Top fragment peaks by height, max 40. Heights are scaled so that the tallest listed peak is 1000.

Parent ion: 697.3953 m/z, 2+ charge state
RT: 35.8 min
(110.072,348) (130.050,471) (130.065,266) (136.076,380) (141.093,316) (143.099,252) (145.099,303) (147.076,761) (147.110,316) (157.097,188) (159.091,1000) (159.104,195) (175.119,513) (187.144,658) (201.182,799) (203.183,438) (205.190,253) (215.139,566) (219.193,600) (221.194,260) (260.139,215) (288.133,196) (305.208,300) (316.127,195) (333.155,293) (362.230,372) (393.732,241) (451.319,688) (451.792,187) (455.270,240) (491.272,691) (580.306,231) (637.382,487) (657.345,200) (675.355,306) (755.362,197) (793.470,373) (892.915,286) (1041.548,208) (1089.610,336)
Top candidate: TLASDLGVADK[+304.2054] 75%
Precursor neutral mass: 1392.776 Da
Marked peaks: 451.319 is y1, 637.382 is y3, 793.470 is y5, 215.139 is b2, 187.144 is a2

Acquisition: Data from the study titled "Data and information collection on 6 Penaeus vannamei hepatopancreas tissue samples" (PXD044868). Derived from Penaeus vannamei. Conditions of this sample: material: hepatopancreas; treatment: white spot syndrome virus infection; time: 12 h post infection. Digestion of the proteins employed trypsin. The data come from Q Exactive HF.